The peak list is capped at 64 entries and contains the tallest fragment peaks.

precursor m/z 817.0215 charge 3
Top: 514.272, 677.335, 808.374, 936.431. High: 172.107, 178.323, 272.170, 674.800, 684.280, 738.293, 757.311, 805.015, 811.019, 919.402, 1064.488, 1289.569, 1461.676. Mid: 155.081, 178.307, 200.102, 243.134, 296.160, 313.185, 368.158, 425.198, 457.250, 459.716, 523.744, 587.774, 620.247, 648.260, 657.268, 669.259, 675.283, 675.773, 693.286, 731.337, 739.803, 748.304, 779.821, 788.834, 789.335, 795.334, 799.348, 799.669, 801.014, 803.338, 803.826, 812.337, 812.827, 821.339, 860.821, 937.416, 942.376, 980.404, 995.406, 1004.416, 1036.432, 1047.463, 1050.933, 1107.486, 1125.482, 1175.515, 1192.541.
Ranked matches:
1) QALESGQFGSGGNQQQMYGGQPR + an aluminium ion in place of three protons (+23.958 Da) (site open) - 90%
Measured neutral mass: 2448.043 Da
Fragment ions:
* 272.170 = y2
* 457.250 = y4
* 514.272 = y5
* 677.335 = y6
* 808.374 = y7
* 936.431 = y8
* 1064.488 = y9
* 1192.541 = y10
* 1125.482 = y21^2
* 200.102 = b2
* 313.185 = b3
* 738.293 = b7
* 942.376 = b9
* 919.402 = y8-NH3
* 1047.463 = y9-NH3
* 1175.515 = y10-NH3
* 1289.569 = y11-NH3
* 296.160 = b3-NH3
* 172.107 = a2
* 811.019 = precursor-H2O^3

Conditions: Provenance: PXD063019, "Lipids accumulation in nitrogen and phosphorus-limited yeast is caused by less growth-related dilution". The study covers Yarrowia lipolytica and Rhodotorula toruloides. Experimental condition: strain: IFO0880; material: cells; method: label-free data-dependent acquisition, Orbitrap Fusion Lumos. The digesting enzyme was trypsin. Fragmentation by HCD.